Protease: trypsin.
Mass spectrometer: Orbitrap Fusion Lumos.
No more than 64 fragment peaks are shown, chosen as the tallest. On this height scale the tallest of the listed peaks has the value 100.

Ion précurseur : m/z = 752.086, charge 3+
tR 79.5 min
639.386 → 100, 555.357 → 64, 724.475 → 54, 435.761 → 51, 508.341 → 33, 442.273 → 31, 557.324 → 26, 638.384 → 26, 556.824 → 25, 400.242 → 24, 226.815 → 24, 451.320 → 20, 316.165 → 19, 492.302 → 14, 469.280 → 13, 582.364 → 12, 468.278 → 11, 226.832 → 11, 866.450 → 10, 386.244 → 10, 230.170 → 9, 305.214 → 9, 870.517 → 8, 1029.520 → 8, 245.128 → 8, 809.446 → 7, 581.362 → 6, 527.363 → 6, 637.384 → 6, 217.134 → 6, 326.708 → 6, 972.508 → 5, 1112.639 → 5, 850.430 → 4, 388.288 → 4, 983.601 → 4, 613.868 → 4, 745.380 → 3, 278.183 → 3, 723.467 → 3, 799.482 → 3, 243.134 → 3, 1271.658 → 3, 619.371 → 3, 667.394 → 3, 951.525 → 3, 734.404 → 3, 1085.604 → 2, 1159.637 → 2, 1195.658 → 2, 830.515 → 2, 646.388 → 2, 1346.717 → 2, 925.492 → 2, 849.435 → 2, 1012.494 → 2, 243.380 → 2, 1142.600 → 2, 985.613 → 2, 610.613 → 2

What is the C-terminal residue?
The residue is lysine (K).

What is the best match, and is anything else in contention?
[TMTpro]-HIPFAIELYDNEGK[TMTpro] (confidence 0.99)

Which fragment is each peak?
217.134 = PF-CO internal | 243.134 = IE internal | 245.128 = PF internal | 278.183 = b2++ | 305.214 = whole tag | 316.165 = PFA internal | 326.708 = b3++ | 400.242 = b4++ | 435.761 = b5++ | 442.273 = b1 | 451.320 = y1 | 492.302 = b6++ | 508.341 = y2 | 527.363 = a2 | 555.357 = b2 | 556.824 = b7++ | 557.324 = b7++ isotope | 619.371 = y3-H2O | 637.384 = y3 | 734.404 = y4-NH3 | 799.482 = b4 | 849.435 = y5-NH3 | 866.450 = y5 | 870.517 = b5 | 983.601 = b6 | 1012.494 = y6-NH3 | 1029.520 = y6 | 1112.639 = b7 | 1142.600 = y7